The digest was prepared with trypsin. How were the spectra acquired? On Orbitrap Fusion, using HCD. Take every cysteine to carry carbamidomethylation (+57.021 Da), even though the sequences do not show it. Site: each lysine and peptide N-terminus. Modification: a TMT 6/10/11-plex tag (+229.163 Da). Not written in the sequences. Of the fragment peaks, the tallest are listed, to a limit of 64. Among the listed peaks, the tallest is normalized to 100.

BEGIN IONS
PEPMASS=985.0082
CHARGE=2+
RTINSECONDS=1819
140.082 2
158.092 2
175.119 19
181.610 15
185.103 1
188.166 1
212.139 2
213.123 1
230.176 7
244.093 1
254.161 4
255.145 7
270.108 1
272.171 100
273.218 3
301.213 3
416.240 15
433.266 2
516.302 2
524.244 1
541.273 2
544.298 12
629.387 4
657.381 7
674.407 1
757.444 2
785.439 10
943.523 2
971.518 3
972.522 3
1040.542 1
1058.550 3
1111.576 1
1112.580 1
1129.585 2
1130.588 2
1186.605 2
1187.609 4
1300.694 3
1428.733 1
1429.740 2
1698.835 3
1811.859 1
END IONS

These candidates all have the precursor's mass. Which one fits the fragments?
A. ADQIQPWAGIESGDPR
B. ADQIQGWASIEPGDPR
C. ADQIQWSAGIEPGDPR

Option C, ADQIQWSAGIEPGDPR.

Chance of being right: 99%
Peak identities: y(1)-NH3 (158.09), y(1) (175.12), DQ internal (244.09), y(2)-H2O (254.16), y(2)-NH3 (255.15), PGD internal (270.11), y(2) (272.17), b(1) (301.21), b(2) (416.24), a(3) (516.30), y(5)-NH3 (524.24), y(5) (541.27), b(3) (544.30), a(4) (629.39), b(4) (657.38), a(5) (757.44), b(5) (785.44), a(6) (943.52), b(6) (971.52), b(6)+i (972.52), b(7)-H2O (1040.54), b(7) (1058.55), b(8)-H2O (1111.58), b(8)-NH3 (1112.58), b(8) (1129.59), b(9) (1186.61), b(11) (1428.73)